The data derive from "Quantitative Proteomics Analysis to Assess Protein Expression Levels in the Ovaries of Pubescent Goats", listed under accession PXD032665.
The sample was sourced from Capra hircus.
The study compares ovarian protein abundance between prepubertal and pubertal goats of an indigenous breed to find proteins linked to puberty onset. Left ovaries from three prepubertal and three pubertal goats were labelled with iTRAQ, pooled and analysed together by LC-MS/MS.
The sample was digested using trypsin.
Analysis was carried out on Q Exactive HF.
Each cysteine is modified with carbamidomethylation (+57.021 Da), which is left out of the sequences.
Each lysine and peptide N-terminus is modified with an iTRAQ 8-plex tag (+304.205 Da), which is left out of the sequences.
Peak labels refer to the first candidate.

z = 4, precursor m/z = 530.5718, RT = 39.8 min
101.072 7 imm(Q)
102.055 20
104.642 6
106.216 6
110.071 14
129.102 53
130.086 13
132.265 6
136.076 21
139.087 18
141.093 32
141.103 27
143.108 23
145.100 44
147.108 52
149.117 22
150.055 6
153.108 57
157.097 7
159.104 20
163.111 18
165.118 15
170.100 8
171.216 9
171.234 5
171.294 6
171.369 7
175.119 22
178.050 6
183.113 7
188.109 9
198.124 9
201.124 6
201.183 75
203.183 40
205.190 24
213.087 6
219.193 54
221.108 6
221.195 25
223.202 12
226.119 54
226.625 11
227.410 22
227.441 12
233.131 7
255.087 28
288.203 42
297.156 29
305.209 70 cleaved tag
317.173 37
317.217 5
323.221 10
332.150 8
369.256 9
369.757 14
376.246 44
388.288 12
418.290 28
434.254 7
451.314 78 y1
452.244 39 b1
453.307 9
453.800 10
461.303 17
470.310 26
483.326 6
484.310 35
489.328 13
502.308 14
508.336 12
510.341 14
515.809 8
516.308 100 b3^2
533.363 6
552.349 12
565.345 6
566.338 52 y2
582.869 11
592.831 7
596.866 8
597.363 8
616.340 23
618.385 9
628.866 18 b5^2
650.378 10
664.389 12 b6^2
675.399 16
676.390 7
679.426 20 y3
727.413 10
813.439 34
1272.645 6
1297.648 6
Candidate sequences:
1. M(+15.99)FKPQALLDK (confident, 99%)
Stretches of unproven order: F2-K3, P4-Q5